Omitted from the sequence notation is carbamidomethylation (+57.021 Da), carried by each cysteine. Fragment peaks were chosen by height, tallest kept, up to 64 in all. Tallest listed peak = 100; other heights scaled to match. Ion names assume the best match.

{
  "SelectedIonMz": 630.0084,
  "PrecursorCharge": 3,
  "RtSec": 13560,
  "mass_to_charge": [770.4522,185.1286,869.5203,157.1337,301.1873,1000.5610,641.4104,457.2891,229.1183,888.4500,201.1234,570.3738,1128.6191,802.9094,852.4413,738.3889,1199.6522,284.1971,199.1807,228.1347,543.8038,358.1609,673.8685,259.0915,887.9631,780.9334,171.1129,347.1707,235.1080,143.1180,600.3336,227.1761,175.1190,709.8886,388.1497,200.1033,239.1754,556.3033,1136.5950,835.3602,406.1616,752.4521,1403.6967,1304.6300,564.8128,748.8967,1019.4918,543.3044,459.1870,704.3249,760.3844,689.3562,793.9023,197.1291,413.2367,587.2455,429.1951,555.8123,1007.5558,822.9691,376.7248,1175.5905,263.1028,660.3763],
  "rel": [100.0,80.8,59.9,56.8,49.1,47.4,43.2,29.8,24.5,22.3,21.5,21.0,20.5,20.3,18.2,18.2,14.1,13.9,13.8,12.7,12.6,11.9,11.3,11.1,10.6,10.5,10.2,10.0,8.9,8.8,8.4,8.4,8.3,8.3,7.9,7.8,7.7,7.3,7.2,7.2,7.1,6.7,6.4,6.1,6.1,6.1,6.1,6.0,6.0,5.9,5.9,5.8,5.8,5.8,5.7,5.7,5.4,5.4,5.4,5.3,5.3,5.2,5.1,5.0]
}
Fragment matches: -
Possible peptides: none found
Precursor neutral mass: 1887.003 Da

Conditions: Conditions of this sample: organism: Synechococcus; treatment: cyanophage infection. The enzyme used for digestion was trypsin. Instrument: Q Exactive, HCD.